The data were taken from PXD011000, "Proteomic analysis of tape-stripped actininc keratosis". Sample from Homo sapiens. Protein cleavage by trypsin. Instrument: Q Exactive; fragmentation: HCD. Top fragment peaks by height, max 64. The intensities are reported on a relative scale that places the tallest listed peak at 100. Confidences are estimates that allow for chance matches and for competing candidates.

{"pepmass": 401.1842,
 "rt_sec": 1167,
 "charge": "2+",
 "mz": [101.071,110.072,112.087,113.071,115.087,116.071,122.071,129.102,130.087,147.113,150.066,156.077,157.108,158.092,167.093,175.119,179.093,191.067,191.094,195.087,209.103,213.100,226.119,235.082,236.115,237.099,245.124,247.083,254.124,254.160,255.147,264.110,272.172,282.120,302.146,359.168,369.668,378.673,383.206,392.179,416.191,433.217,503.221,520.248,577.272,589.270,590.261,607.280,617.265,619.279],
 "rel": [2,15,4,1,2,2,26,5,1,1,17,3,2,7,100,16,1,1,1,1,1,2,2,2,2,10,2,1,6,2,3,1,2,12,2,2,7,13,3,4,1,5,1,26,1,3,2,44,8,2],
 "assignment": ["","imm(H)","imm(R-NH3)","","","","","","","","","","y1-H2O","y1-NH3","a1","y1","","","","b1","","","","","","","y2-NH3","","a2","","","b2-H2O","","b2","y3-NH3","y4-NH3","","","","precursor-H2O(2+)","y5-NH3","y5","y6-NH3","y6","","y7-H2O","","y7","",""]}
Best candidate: (+57.02)-HSSGGGSR
ID confidence: favoured
Other contenders: H(+57.02)SSGGGSR (outside chance)
Protein: Keratin, type II cytoskeletal 2 epidermal (KRT2, P35908) | Species: Homo sapiens